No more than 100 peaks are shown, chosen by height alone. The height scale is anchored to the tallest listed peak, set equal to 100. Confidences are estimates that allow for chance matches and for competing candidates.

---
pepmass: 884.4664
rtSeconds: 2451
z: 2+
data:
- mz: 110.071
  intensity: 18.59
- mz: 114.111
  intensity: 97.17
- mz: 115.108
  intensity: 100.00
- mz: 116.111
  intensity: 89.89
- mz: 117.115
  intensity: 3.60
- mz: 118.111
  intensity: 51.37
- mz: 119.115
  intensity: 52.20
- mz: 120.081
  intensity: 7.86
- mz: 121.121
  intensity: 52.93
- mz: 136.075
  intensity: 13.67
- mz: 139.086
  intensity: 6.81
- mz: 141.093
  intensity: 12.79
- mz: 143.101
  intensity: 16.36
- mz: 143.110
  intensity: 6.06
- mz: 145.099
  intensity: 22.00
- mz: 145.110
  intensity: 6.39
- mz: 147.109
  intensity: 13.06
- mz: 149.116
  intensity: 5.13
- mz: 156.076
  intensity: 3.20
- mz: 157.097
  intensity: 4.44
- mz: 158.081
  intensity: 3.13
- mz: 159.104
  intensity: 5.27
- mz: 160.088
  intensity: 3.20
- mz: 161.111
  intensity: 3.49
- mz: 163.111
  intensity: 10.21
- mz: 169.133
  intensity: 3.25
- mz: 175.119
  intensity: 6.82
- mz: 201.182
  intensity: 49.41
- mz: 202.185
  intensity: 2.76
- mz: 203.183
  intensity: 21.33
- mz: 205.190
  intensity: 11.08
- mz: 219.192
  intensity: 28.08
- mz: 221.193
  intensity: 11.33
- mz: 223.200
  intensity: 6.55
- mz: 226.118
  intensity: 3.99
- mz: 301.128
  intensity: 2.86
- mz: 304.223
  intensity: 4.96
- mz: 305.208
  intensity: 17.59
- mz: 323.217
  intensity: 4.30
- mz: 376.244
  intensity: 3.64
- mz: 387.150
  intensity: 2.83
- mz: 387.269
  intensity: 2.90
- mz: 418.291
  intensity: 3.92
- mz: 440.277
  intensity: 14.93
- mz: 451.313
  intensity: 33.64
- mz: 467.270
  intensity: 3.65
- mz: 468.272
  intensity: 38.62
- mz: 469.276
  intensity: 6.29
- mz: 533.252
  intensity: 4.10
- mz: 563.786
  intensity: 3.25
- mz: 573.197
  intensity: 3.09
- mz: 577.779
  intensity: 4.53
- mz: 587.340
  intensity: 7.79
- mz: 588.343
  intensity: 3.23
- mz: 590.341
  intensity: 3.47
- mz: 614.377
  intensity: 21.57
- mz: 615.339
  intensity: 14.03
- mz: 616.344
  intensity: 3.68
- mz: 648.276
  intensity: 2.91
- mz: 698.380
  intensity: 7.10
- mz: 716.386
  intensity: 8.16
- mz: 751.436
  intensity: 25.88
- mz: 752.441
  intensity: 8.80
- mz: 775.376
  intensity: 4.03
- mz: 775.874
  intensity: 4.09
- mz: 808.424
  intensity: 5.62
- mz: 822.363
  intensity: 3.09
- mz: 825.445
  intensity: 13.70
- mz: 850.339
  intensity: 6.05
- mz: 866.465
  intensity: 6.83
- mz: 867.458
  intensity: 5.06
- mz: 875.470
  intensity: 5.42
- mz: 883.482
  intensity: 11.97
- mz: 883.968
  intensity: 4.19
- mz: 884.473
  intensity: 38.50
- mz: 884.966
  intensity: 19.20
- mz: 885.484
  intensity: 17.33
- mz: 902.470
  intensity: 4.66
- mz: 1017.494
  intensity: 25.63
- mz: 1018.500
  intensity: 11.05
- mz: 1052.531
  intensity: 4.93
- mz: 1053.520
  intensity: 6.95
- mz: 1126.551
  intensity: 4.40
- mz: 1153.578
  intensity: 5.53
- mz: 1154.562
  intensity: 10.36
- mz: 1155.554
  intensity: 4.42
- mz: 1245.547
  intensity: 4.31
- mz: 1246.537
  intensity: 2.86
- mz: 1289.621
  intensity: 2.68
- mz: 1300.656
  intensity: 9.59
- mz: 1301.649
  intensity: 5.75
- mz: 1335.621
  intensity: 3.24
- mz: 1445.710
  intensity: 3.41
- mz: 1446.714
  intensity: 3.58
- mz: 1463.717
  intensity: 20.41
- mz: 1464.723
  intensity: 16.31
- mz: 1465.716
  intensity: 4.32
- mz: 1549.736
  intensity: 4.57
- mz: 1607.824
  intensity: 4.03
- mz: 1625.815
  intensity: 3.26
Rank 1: [+304.2054]-YFTWDHYK[+304.2054] (prob. 0.99)
Precursor mass error: -3.3 ppm
Matched intensity: 60%
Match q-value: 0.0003
Protein match: Glucosidase II subunit alpha (C7M84_001073, A0A3R7PRD0)
Order not shown by the fragments: none
What each peak is:
  110.071 H immonium
  114.111 reporter ion
  115.108 reporter ion
  116.111 reporter ion
  117.115 reporter ion
  118.111 reporter ion
  119.115 reporter ion
  121.121 reporter ion
  136.075 Y immonium
  305.208 intact tag
  440.277 a1
  451.313 y1
  468.272 b1
  469.276 b1+i
  577.779 b6^2
  587.340 a2
  588.343 a2+i
  614.377 y2
  615.339 b2
  616.344 b2+i
  698.380 b3-H2O
  716.386 b3
  751.436 y3
  752.441 y3+i
  866.465 y4
  875.470 precursor-H2O^2
  902.470 b4
  1017.494 b5
  1018.500 b5+i
  1052.531 y5
  1126.551 a6
  1153.578 y6
  1154.562 b6
  1300.656 y7
  1301.649 y7+i

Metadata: The biological material was derived from Penaeus vannamei. Recorded for this sample: material: hepatopancreas; treatment: white spot syndrome virus infection; time: 12 h post infection. Proteolysis was carried out with trypsin. Which instrument? Q Exactive HF.